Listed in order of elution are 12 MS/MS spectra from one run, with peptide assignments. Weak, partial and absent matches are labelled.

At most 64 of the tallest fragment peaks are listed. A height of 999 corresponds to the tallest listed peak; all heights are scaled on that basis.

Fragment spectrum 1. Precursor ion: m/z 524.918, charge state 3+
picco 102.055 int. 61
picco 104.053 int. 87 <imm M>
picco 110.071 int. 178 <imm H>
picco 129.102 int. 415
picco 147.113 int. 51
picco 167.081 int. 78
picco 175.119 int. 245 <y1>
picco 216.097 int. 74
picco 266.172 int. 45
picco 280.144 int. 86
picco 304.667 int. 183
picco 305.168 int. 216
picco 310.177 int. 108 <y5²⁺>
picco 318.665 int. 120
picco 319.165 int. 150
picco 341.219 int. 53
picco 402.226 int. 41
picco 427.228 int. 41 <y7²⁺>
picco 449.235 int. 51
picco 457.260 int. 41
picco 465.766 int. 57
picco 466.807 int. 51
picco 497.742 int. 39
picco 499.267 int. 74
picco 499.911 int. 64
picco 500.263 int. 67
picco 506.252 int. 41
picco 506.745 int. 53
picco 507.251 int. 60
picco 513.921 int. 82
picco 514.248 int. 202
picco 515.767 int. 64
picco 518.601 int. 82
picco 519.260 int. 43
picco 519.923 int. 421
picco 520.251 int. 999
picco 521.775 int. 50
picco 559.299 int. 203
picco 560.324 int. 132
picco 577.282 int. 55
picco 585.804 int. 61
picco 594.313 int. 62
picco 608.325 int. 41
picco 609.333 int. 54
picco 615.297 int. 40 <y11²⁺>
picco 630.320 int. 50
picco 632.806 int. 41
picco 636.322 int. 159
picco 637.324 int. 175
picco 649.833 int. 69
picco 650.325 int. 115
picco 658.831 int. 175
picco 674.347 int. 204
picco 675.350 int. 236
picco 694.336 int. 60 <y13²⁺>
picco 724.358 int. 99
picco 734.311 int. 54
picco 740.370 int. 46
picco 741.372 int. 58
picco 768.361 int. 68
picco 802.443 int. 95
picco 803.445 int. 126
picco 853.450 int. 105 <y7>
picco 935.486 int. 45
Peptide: GQTGSSAMPHKMNAR
Match confidence: very likely, 90%
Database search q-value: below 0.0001 | Protein's organism: Akkermansia muciniphila
Another precursor seems to contribute: VRGEGHMKDAAIER (3+, m/z 523.60): b5 at 499.267; b6 at 636.322; y6 at 674.347; y7 at 802.443

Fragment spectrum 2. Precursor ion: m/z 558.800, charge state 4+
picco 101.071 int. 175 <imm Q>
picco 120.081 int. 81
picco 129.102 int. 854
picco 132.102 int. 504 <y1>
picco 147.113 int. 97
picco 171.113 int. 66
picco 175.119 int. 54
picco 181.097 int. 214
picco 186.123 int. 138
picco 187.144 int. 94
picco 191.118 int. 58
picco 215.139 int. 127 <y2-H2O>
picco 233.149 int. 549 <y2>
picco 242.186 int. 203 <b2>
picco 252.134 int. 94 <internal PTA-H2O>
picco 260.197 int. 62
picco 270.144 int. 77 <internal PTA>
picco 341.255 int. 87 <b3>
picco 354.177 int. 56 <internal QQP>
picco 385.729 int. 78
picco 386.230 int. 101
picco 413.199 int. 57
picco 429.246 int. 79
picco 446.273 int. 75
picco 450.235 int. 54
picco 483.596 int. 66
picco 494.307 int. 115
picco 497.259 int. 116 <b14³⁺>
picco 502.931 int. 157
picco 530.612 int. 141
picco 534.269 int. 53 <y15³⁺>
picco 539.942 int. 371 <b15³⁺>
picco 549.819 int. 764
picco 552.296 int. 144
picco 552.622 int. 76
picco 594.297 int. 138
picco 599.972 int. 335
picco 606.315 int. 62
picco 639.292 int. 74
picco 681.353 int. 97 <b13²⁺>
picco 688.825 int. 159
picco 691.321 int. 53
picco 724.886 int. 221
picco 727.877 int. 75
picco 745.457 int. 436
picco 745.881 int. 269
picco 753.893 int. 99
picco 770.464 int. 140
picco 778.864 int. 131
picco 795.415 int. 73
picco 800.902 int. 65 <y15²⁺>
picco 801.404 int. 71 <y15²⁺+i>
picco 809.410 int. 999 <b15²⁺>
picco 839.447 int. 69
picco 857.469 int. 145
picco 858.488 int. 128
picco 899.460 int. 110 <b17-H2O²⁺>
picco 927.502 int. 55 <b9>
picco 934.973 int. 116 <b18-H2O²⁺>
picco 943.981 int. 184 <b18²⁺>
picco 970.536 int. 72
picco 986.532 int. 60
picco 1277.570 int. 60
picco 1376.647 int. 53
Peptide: LKVYAGASHPHEAQQPTAITL
Match confidence: near certain, 98%
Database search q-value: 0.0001 | Protein's organism: Akkermansia muciniphila

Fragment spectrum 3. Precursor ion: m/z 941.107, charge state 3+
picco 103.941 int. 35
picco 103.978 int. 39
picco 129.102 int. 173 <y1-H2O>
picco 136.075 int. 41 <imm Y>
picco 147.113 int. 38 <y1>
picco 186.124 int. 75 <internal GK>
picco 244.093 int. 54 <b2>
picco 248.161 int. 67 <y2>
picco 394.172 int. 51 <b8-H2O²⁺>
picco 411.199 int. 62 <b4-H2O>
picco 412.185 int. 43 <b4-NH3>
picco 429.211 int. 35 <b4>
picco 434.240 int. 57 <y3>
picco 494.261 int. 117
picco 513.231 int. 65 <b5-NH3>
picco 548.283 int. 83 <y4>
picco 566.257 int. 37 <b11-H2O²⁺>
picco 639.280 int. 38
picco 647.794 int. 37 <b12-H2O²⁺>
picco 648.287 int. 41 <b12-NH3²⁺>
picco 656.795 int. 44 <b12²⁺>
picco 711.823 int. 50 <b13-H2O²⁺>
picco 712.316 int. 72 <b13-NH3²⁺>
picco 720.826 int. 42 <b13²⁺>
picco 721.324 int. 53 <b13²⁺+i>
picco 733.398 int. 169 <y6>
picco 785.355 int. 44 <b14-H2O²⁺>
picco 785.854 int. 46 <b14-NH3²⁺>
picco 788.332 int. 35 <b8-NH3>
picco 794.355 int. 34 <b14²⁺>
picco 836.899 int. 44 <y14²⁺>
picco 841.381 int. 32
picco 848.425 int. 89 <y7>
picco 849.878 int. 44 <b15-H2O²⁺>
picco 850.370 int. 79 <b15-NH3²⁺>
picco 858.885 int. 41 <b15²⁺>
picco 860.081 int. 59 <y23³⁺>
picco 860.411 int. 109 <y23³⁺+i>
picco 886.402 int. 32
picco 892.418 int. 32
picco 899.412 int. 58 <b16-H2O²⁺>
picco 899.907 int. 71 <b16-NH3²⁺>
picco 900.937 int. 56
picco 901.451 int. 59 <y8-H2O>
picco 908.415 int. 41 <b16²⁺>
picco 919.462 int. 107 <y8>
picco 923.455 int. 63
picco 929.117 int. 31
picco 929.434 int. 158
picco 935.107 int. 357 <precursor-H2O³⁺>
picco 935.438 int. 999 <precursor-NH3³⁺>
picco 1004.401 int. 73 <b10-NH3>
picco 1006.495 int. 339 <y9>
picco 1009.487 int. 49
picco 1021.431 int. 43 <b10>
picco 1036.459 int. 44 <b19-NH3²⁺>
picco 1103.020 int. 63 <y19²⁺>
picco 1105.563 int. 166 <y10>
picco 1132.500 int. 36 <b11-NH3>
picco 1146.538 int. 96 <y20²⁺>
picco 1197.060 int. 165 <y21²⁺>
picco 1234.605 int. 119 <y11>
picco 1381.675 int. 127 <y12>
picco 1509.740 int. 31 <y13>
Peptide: QDGKTSGMTDKYQFEVSADGKNWTK
Match confidence: near certain, 99%
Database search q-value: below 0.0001 | Protein's organism: Akkermansia muciniphila

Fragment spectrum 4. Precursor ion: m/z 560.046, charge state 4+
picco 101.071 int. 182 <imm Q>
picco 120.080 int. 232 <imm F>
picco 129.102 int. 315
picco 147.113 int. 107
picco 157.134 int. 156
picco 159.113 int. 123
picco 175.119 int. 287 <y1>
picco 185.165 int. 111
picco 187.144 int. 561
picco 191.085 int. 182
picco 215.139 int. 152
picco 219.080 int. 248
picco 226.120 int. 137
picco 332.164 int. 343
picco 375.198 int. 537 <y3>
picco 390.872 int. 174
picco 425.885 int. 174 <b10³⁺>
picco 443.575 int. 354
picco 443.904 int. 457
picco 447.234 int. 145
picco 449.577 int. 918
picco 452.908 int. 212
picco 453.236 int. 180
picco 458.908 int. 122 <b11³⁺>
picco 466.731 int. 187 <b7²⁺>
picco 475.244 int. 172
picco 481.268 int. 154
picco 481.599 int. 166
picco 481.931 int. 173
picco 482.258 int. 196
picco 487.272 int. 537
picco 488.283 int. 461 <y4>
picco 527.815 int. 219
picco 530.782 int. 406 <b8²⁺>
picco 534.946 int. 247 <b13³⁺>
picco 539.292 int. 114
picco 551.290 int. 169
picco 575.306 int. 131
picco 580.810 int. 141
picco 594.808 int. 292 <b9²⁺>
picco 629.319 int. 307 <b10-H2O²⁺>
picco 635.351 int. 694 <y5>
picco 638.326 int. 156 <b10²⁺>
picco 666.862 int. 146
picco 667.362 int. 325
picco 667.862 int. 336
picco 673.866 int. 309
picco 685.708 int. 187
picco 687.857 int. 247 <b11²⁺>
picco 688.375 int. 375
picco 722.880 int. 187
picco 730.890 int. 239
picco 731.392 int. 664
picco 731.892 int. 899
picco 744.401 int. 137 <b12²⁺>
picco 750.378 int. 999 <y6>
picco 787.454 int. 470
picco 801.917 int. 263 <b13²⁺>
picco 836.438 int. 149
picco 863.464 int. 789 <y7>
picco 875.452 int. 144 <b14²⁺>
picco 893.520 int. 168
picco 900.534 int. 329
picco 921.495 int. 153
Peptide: RRYTPEEKQSVLDFIAER
Match confidence: near certain, 99%
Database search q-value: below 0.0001 | Protein's organism: Akkermansia muciniphila

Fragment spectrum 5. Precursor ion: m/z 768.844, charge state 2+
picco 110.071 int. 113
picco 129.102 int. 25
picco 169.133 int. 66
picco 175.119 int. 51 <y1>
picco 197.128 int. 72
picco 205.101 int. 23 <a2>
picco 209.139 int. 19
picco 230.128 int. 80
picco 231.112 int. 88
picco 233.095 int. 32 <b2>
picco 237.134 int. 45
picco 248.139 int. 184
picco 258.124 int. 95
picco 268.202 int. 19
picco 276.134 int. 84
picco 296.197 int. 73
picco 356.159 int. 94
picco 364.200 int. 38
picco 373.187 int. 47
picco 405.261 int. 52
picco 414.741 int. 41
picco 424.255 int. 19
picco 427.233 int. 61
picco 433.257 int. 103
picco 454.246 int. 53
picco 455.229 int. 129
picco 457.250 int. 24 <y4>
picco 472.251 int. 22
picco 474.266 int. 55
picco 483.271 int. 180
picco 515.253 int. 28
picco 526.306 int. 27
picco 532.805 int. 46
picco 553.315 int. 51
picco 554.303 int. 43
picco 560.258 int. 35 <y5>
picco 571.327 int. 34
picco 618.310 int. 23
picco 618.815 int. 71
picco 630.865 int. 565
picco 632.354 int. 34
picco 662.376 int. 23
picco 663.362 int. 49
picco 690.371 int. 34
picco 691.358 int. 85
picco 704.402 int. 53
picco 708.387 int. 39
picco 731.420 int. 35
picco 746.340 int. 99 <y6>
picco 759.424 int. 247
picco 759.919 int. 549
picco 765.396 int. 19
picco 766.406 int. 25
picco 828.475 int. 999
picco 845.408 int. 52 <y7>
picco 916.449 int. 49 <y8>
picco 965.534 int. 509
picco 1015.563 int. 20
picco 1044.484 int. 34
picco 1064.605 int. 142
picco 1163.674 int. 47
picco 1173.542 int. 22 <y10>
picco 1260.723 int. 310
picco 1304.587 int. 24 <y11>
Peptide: TMMEQAVWCPANR
Match confidence: very likely, 90%
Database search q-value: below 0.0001 | Protein's organism: Akkermansia muciniphila
Another precursor seems to contribute: QFPVVHPVCAVALR (2+, m/z 768.43): b2 at 276.134; b3 at 373.187; b4 at 472.251; b5 at 571.327; y6 at 632.354; y7 at 731.420; y8 at 828.475; y9 at 965.534; y10 at 1064.605; y11 at 1163.674; y12 at 1260.723

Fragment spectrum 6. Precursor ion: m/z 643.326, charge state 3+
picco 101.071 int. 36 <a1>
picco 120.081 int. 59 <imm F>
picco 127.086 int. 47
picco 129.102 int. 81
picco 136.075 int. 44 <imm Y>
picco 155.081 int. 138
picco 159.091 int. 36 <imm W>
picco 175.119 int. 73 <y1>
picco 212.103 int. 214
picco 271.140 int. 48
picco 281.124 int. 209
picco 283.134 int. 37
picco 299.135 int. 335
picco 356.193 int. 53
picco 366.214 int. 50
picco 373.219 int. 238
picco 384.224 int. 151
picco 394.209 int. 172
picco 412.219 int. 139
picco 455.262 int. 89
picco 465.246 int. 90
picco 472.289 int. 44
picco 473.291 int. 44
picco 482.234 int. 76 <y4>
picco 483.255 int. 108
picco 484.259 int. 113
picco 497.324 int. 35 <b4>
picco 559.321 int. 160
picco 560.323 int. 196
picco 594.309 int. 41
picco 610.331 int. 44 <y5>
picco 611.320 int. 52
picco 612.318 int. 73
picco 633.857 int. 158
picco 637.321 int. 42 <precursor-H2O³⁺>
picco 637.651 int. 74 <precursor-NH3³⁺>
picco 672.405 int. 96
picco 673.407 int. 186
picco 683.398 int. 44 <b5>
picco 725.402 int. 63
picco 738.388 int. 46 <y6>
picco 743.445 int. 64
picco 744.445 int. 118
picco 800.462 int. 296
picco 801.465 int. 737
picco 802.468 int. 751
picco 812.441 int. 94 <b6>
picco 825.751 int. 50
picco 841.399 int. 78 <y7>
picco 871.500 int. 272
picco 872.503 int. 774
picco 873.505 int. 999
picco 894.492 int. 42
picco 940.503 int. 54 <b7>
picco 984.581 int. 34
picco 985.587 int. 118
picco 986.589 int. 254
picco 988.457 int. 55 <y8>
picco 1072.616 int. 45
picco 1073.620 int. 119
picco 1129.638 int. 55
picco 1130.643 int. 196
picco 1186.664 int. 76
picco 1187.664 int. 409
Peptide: QRLVWEQFCQKYSGR
Match confidence: very likely, 90%
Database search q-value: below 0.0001 | Protein's organism: Akkermansia muciniphila

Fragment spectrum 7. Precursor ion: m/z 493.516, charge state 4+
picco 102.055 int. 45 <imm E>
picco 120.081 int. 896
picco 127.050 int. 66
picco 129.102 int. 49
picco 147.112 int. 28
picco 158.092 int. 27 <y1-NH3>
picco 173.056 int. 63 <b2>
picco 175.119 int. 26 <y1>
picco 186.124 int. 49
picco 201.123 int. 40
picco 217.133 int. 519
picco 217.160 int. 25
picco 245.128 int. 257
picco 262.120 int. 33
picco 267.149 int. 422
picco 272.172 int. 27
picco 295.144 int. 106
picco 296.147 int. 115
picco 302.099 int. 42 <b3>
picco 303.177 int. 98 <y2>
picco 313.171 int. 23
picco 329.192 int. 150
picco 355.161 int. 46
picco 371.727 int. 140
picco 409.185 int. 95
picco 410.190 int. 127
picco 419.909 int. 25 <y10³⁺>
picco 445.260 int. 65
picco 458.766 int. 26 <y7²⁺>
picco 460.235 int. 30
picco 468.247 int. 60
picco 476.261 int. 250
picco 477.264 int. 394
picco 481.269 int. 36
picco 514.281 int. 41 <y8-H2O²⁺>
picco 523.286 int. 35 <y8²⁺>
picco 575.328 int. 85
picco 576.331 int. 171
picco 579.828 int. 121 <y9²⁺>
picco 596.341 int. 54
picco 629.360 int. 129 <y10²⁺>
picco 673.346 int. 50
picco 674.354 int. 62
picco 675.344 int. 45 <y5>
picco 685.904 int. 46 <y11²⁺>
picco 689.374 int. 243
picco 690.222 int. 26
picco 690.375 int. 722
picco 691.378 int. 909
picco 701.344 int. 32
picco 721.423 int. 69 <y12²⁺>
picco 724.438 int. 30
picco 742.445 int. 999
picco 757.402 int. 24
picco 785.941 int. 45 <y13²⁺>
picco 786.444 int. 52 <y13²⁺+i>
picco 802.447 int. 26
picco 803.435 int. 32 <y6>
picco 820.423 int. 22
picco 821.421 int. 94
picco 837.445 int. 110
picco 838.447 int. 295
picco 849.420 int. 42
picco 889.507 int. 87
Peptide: GDEVEAIVLEIKKEDQR
Match confidence: very likely, 90%
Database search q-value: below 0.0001 | Protein's organism: Akkermansia muciniphila
Another precursor seems to contribute: FFNVFGPR (2+, m/z 492.26): y2 at 272.172; b2 at 295.144; y3 at 329.192; b3 at 409.185; y4 at 476.261; y5 at 575.328; y6 at 689.374

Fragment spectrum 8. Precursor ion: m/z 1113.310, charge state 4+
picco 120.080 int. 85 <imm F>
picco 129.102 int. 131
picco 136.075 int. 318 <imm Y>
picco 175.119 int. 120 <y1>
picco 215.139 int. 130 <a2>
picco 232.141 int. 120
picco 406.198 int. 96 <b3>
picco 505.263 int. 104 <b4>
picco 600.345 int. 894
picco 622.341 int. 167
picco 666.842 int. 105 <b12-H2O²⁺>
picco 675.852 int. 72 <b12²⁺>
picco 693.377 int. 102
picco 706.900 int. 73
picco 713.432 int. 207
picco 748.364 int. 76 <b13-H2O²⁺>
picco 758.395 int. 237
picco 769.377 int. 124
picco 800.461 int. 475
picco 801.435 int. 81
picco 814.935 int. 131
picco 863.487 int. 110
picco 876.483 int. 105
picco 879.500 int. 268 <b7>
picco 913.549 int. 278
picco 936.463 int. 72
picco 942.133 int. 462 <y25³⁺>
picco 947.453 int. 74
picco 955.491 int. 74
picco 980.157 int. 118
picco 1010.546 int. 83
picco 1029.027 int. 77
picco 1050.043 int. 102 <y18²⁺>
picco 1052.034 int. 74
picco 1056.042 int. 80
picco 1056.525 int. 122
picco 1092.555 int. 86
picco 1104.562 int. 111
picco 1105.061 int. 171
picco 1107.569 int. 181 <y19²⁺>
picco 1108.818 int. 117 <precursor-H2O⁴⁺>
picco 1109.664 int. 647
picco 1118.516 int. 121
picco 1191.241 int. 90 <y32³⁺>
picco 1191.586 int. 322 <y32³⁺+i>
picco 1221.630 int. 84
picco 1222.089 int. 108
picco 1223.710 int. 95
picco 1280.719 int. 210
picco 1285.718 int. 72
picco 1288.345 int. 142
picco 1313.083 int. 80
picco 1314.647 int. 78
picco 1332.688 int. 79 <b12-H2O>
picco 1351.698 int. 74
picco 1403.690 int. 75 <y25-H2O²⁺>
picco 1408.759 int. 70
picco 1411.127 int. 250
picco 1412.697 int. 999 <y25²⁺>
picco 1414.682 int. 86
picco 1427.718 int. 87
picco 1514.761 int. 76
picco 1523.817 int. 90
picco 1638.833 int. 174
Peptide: EIYVFKVPGTESYLPGDINNDGKIDRNDLTSYINYTGLR
Match confidence: toss-up, 60%
Not ruled out: none of these - toss-up, 40%

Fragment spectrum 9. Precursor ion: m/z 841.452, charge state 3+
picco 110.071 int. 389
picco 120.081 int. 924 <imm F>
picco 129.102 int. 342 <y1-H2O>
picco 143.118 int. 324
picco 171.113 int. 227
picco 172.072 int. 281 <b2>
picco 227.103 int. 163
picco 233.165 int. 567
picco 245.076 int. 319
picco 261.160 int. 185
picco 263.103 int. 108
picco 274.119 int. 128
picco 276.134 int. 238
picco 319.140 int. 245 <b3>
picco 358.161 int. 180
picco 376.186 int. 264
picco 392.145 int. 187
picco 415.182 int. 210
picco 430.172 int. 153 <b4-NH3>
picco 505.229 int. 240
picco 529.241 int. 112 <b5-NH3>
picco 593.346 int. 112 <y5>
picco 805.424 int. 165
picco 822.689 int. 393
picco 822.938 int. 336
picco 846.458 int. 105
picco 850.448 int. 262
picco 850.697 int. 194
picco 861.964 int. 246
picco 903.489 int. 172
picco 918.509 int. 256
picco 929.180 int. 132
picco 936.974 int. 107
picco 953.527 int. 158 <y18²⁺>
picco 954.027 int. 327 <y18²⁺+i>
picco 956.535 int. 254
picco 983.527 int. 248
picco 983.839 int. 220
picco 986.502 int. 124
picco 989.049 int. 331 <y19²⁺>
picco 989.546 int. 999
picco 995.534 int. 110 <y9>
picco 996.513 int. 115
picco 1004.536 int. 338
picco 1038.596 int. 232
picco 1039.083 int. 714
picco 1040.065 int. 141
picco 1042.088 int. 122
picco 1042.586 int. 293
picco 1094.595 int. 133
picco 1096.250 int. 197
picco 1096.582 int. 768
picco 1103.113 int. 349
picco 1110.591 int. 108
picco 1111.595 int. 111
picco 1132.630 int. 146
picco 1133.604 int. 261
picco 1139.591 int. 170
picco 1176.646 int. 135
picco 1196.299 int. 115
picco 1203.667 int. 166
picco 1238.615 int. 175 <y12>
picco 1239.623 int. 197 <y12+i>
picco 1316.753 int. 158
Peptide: GNFQVAALLLEKGADMTAVNKFGK
Match confidence: very likely, 90%
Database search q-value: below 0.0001 | Protein's organism: Akkermansia muciniphila

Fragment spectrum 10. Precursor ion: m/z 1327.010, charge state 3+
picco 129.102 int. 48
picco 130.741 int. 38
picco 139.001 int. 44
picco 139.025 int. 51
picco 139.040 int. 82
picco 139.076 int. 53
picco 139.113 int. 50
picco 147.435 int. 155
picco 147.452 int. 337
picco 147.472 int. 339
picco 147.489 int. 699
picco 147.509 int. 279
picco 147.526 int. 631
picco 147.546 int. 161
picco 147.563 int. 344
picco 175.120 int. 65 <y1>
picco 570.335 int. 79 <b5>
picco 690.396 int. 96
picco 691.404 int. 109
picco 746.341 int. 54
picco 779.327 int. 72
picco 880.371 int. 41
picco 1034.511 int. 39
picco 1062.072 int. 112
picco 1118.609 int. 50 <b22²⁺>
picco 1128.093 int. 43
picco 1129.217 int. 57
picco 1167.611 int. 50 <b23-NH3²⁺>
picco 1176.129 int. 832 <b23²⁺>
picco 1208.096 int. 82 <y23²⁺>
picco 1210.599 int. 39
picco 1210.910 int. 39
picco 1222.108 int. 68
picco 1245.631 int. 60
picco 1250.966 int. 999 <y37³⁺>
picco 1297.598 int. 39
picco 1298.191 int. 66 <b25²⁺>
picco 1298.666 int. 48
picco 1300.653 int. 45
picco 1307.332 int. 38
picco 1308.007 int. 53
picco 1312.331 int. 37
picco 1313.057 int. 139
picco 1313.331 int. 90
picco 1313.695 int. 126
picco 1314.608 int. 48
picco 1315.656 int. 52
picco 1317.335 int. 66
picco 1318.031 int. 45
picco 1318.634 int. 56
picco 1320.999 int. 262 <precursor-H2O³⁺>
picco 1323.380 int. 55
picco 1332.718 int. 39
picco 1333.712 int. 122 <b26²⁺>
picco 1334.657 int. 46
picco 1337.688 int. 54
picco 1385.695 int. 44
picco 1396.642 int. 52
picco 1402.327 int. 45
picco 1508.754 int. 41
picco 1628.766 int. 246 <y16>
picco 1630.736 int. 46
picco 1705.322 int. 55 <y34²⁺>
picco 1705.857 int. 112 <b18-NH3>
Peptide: LDGKRPVLASNAVGGESALRLMDMLAPGGSMVTYGAMSR
Match confidence: toss-up, 60%
Not ruled out: none of these - toss-up, 40%

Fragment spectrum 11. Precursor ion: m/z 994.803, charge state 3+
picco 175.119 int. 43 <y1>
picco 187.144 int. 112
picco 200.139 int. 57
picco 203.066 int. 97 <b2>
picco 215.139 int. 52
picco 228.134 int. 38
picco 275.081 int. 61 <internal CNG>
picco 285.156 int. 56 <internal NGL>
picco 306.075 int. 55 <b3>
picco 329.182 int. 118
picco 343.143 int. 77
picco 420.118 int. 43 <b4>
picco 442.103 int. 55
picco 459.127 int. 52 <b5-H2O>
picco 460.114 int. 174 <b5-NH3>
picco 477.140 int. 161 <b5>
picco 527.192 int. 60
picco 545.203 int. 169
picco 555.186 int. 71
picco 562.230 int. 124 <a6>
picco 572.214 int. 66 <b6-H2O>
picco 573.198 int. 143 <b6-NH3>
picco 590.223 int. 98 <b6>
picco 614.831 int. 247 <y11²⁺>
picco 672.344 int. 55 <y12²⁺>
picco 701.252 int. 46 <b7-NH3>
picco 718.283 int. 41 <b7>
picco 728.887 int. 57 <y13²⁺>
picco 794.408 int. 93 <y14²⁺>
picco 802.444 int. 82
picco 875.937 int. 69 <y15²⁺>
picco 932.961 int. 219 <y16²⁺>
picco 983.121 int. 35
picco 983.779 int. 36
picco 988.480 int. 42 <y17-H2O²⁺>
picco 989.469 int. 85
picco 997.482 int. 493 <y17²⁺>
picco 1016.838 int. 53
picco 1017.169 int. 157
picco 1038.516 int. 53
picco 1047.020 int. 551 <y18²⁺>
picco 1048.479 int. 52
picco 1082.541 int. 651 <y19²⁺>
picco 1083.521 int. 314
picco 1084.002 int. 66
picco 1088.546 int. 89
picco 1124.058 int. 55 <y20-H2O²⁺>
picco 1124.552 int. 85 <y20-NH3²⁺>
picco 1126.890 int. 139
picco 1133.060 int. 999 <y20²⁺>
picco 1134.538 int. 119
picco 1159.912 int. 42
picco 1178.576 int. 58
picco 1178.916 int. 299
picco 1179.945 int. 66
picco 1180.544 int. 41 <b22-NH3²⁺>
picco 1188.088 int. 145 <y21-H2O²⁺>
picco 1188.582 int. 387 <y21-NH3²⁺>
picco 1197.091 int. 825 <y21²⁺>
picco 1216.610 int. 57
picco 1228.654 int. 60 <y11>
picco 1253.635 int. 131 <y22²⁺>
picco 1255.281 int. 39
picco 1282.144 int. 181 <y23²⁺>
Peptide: SDCNGLQTAVENYMLDNGRVPVAWSSR
Match confidence: near certain, 99%
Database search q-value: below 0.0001 | Protein's organism: Akkermansia muciniphila

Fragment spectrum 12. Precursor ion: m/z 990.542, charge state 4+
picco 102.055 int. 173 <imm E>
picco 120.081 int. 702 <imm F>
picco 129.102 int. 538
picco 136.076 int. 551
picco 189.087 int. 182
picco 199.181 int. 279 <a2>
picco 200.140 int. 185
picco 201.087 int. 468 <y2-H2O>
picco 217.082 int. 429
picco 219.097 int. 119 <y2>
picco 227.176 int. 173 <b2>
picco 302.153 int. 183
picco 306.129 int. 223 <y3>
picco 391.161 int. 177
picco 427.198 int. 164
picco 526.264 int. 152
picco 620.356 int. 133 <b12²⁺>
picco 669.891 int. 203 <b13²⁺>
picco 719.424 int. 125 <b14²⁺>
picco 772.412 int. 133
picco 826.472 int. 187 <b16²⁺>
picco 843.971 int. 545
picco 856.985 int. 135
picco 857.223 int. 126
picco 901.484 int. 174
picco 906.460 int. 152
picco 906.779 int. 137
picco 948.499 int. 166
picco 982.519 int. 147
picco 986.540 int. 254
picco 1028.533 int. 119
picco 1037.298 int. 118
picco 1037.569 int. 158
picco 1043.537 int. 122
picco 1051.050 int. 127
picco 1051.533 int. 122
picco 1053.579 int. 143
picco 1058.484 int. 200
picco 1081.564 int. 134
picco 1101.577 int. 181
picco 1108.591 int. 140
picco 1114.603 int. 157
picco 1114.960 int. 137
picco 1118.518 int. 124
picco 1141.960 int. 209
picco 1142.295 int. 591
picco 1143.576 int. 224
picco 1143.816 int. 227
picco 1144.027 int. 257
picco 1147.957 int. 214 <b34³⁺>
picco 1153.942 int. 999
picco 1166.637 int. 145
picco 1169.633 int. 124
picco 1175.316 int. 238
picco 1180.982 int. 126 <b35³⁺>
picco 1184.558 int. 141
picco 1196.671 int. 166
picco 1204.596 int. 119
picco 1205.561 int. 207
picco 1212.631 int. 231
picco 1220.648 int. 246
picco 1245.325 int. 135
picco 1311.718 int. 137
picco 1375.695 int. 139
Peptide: LLGNGTLTKNLNVVVDFVSASAREKVTQAGGTVTVLSEA
Match confidence: toss-up, 60%
Not ruled out: none of these - toss-up, 40%

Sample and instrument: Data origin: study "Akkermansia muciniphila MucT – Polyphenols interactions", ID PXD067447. The specimen is from Akkermansia muciniphila ATCC BAA-835. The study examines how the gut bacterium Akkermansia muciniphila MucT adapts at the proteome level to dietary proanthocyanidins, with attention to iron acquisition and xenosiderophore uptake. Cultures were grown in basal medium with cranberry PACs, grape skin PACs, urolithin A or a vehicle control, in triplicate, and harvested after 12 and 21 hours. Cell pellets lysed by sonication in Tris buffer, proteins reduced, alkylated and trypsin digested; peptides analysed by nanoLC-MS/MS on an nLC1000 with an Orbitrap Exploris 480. Protein cleavage by trypsin. Spectra were recorded on Orbitrap Exploris 480 using HCD fragmentation.